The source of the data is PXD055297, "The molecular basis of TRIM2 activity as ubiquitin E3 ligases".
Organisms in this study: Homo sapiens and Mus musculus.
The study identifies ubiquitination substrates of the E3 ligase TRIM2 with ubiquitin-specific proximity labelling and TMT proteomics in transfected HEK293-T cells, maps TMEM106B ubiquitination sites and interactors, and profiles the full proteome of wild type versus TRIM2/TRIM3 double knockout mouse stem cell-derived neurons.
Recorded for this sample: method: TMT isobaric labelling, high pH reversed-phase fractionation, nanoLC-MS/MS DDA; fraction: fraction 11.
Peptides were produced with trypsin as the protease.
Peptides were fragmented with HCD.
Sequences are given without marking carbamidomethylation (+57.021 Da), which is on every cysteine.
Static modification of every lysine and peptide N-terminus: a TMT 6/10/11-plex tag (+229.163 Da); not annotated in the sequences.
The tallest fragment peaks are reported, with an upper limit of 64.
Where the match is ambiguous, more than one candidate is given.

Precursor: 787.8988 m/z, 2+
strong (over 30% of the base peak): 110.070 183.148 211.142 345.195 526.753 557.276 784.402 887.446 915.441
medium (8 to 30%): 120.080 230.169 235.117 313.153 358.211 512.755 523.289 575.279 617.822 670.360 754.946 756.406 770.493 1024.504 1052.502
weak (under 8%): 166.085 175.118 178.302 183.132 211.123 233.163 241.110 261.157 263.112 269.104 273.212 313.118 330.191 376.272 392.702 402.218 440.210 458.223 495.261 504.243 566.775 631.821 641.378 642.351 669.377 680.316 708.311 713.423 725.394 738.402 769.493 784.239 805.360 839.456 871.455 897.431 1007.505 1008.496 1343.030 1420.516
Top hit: DPDINMHPLFF
How sure: 99%
Monoisotopic mass: 1573.7802 Da
Precursor mass error: +1.8 ppm
Matched intensity: 82%
Backbone bonds with an ion: 9 of 10
Protein: Acyl-CoA (8-3)-desaturase (Fads1, Q920L1)
Protein positions: 232-242
Stretches of unproven order: P2-D3
What each peak is: 110.07 -> imm H, 120.08 -> imm F, 166.09 -> y1+, 183.15 -> int. PL-CO, 211.14 -> int. PL, 230.17 -> whole tag, 233.16 -> int. LF-CO, 235.12 -> int. HP, 241.11 -> int. MH-CO, 261.16 -> int. LF, 269.10 -> int. MH, 313.15 -> y2+, 345.20 -> b1+, 358.21 -> int. PLF, 440.21 -> int. PDIN, 523.29 -> y4+, 526.75 -> b7++, 557.28 -> b3+, 575.28 -> b8++, 631.82 -> b9++, 670.36 -> b4+, 708.31 -> int. PDINMH, 756.41 -> a5+, 784.40 -> b5+, 887.45 -> a6+, 897.43 -> b6-H2O+, 915.44 -> b6+, 1024.50 -> a7+, 1052.50 -> b7+